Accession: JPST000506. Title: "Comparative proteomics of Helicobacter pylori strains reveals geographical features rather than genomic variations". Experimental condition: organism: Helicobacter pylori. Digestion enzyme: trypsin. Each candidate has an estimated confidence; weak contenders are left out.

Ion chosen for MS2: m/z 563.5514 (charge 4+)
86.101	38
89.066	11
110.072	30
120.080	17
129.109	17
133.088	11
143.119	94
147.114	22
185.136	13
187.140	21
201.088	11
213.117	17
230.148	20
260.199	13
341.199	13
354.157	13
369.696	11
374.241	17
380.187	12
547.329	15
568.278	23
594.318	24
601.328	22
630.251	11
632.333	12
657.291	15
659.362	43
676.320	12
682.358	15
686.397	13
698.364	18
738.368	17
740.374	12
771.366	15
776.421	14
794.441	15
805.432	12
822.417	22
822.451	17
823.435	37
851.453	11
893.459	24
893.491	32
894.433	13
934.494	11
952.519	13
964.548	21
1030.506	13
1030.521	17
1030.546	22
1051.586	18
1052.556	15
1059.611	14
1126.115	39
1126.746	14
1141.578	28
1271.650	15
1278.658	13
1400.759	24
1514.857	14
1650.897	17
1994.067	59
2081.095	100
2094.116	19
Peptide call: (+57.02)-ISTIEHLLSAVHAYGIDNLK 0.60; or ISTIEH(+57.02)LLSAVHAYGIDNLK 0.15; or ISTIE(+57.02)HLLSAVHAYGIDNLK 0.05
Organism: Helicobacter pylori | Observed mass: 2250.176 Da
Ion assignments, taking the likeliest candidate: 110.072 [immonium H] | 143.119 [a1] | 147.114 [y1] | 230.148 [a2] | 260.199 [y2] | 369.696 [b6 2+] | 374.241 [y3] | 601.328 [b5] | 659.362 [y6] | 738.368 [b6] | 822.451 [y7] | 851.453 [b7] | 893.459 [y8] | 964.548 [b8] | 1030.521 [y9] | 1051.586 [b9] | 1126.115 [precursor 2+] | 1400.759 [y13] | 1650.897 [y15] | 1994.067 [y18] | 2081.095 [y19]